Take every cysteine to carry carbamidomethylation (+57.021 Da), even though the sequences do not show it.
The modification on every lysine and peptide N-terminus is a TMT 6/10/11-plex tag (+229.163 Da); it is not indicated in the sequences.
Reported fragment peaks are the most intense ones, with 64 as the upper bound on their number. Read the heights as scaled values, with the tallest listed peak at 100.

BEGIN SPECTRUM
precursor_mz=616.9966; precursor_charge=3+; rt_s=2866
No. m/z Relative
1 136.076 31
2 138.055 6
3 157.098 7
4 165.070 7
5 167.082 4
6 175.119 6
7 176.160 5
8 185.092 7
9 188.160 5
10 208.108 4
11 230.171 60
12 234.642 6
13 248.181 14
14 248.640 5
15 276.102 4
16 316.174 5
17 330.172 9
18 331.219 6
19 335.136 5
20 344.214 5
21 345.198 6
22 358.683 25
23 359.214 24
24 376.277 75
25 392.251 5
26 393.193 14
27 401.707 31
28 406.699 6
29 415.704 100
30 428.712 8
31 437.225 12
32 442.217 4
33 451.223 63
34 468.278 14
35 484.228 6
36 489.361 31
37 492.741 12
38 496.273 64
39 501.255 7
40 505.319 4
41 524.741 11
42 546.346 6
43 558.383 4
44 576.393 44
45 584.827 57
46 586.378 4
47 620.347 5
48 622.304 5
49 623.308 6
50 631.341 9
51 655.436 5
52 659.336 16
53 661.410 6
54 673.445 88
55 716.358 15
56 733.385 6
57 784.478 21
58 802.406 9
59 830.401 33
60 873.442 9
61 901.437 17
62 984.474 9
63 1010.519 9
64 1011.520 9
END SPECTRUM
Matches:
#1 EHYGNAM[Oxidation]QPSIK [almost certain]
Error: +4.0 ppm
From protein: Phytanoyl-CoA hydroxylase-interacting protein-like (Phyhipl, Q8BGT8)
Protein positions: 199-210
Taxon: Mus musculus
Measured neutral mass: 1847.968 Da
Stretches of unproven order: none
Peak identities: 136.076 imm(Y), 157.098 internal-PS-CO, 167.082 internal-PS-H2O, 185.092 internal-PS, 230.171 whole tag, 248.640 b2++, 276.102 internal-M[Oxidation]Q, 330.172 b3++, 331.219 a1, 335.136 internal-YGN, 358.683 b4++, 359.214 b1, 376.277 y1, 392.251 y5-H2O++, 406.699 b5-H2O++, 415.704 b5++, 442.217 b6-H2O++, 451.223 b6++, 468.278 a2, 489.361 y2, 496.273 b2, 524.741 b7++, 558.383 y3-H2O, 576.393 y3, 631.341 a3, 655.436 y4-H2O, 659.336 b3, 673.445 y4, 716.358 b4, 784.478 y5-NH3, 802.406 a5, 830.401 b5, 873.442 a6, 901.437 b6, 984.474 b7-CH4SO

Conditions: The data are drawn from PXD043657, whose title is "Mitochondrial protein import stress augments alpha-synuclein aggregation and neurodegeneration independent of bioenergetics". The sample under study is from Mus musculus. Conditions of this sample: material: spinal cord, Triton X-100 insoluble fraction; extract: 0.5% Triton X-100 insoluble fraction. Protein digestion was performed with trypsin. The experiment used Orbitrap Fusion Lumos as its mass spectrometer.